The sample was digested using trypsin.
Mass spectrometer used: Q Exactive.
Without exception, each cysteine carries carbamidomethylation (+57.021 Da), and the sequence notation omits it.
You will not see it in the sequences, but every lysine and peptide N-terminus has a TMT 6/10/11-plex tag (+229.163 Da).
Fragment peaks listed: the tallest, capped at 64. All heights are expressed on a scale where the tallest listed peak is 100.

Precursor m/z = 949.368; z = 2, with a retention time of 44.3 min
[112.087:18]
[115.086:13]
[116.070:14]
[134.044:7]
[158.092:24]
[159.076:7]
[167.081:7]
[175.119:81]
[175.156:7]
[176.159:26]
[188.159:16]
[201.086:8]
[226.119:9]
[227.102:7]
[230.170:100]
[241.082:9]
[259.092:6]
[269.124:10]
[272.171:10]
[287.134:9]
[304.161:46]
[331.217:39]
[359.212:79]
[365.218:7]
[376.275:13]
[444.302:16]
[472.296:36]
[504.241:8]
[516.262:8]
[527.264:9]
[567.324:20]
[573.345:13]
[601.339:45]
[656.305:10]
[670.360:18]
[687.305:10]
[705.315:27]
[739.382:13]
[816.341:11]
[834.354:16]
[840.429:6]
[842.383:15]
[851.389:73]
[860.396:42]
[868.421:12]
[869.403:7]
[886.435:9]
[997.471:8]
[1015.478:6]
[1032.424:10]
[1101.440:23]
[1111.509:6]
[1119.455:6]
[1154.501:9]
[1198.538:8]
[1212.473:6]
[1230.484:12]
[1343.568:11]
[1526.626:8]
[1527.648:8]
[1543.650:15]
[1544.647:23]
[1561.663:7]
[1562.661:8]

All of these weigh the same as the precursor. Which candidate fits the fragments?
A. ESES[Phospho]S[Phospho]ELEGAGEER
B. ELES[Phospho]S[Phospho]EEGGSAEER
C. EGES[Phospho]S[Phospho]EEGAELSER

B, which is ELES[Phospho]S[Phospho]EEGGSAEER. Matched fragment ions of the b and y series: 4 for A, 8 for B and 3 for C.

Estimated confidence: highly likely
Runners-up: ELES[Phospho]SEEGGS[Phospho]AEER - less likely
Assigned peaks under the best match: 112.087 imm(R-17); 158.092 y1-17; 159.076 int SA; 175.119 y1; 201.086 int AE; 230.170 cleaved tag; 241.082 int EE-18; 259.092 int EE; 287.134 y2-17; 304.161 y2; 331.217 a1; 359.212 b1; 444.302 a2; 472.296 b2; 504.241 y4; 573.345 a3; 601.339 b3; 670.360 b4-98; 687.305 y7-18; 705.315 y7; 816.341 y8-18; 834.354 y8; 1032.424 y10-98